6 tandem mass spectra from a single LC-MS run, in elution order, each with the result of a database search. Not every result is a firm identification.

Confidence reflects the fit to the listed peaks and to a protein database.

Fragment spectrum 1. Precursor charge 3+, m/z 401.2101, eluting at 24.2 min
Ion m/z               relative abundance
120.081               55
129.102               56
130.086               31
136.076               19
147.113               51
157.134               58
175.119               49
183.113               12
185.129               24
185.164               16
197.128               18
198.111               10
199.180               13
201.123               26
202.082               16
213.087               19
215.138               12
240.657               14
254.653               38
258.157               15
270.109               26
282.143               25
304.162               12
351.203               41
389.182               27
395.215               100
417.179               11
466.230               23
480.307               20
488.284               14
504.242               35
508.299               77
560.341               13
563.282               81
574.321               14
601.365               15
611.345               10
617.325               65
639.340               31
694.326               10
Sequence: TRHLMPDGFK
Reliability: high, 99%
Molecular formula: C53H84N16O14S | Precursor neutral mass: 1200.608 Da
Fragment ions:
147.113,y1
351.203,y3
466.230,y4
563.282,y5
282.143,y5 2+
694.326,y6
258.157,b2
395.215,b3
198.111,b3 2+
508.299,b4
254.653,b4 2+
639.340,b5
129.102,y1-H2O
130.086,y1-NH3
480.307,a4
611.345,a5
213.087,int PD
270.109,int PDG
417.179,int PDGF
120.081,imm(F)

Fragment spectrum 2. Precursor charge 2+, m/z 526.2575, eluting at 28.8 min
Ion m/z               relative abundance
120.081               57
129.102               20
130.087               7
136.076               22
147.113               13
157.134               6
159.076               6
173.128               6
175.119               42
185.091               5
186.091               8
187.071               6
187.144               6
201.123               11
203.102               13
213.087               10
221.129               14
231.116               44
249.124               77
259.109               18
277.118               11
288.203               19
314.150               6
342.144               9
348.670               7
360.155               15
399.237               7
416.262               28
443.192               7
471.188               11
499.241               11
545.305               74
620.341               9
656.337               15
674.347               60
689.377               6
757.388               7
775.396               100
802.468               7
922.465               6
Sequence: EFTEEQLR
Reliability: high, 99%
Molecular formula: C45H70N12O17 | Precursor neutral mass: 1050.500 Da
Fragment ions:
175.119,y1
288.203,y2
416.262,y3
545.305,y4
674.347,y5
775.396,y6
922.465,y7
277.118,b2
399.237,y3-NH3
656.337,y5-H2O
757.388,y6-H2O
259.109,b2-H2O
360.155,b3-H2O
249.124,a2
120.081,imm(F)

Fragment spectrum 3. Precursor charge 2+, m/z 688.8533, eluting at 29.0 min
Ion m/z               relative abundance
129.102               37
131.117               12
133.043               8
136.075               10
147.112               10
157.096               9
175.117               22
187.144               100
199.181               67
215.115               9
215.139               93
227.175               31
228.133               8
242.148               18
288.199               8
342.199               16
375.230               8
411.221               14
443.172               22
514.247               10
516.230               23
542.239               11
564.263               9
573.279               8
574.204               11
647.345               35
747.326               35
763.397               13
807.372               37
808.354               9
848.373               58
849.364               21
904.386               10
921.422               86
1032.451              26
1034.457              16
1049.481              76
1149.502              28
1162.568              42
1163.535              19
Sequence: TLIQNC[Carbamidomethyl]GTNSIR
Reliability: high, 99%
Molecular formula: C55H97N19O20S | Precursor neutral mass: 1375.692 Da
Fragment ions:
175.117,y1
288.199,y2
375.230,y3
647.345,y6
807.372,y7
921.422,y8
1049.481,y9
1162.568,y10
215.139,b2
904.386,y8-NH3
1032.451,y9-NH3
516.230,y9-H2O 2+
573.279,y10-NH3 2+
187.144,a2
199.181,int LI-CO
227.175,int LI
242.148,int IQ
133.043,imm(C(cam))

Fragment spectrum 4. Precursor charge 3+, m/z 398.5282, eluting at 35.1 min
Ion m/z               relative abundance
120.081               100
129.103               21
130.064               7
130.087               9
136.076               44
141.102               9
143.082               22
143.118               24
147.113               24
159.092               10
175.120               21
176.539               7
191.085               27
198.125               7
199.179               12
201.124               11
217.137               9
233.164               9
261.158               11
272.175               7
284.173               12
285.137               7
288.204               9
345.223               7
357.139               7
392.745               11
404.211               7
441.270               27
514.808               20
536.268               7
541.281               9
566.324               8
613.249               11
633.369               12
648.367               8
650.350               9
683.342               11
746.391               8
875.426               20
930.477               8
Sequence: none found
Precursor neutral mass: 1192.563 Da

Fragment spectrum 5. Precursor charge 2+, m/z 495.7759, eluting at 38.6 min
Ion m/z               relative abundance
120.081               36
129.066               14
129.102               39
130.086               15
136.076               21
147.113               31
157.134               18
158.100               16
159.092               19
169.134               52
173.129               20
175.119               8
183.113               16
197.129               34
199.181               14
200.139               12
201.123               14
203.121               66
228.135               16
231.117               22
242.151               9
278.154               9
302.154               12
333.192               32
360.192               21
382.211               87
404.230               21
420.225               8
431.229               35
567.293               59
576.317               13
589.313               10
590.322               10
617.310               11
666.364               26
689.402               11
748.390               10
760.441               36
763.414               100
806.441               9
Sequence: AGVPVYAWK
Reliability: high, 99%
Molecular formula: C49H71N11O11 | Precursor neutral mass: 989.537 Da
Fragment ions:
147.113,y1
333.192,y2
404.230,y3
567.293,y4
666.364,y5
763.414,y6
382.211,y6 2+
129.066,b2
228.135,b3
129.102,y1-H2O
130.086,y1-NH3
200.139,a3
169.134,int VP-CO
197.129,int VP
360.192,int PVY
431.229,int PVYA
617.310,int PVYAW
136.076,imm(Y)
159.092,imm(W)

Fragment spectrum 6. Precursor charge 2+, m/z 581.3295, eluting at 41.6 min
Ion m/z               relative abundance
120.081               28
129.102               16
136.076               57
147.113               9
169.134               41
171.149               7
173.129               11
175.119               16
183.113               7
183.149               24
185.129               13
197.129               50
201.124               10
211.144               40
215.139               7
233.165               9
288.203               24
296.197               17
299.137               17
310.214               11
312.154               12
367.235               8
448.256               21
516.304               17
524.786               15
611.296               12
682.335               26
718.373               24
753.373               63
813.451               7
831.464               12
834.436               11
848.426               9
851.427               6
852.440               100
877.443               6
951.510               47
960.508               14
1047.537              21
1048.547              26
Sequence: LPVVAAC[Carbamidomethyl]IYR
Reliability: high, 99%
Molecular formula: C53H88N14O13S | Precursor neutral mass: 1160.644 Da
Fragment ions:
175.119,y1
611.296,y4
682.335,y5
753.373,y6
852.440,y7
951.510,y8
524.786,y9 2+
211.144,b2
310.214,b3
183.149,a2
169.134,int PV-CO
197.129,int PV
296.197,int PVV
367.235,int PVVA
136.076,imm(Y)

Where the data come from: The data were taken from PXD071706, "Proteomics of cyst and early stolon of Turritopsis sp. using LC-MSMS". The sample: organism: Turritopsis sp; material: cyst; treatment: mechanical injury. Protein cleavage by trypsin. The measurements used LTQ Orbitrap as the mass spectrometer and HCD for fragmentation.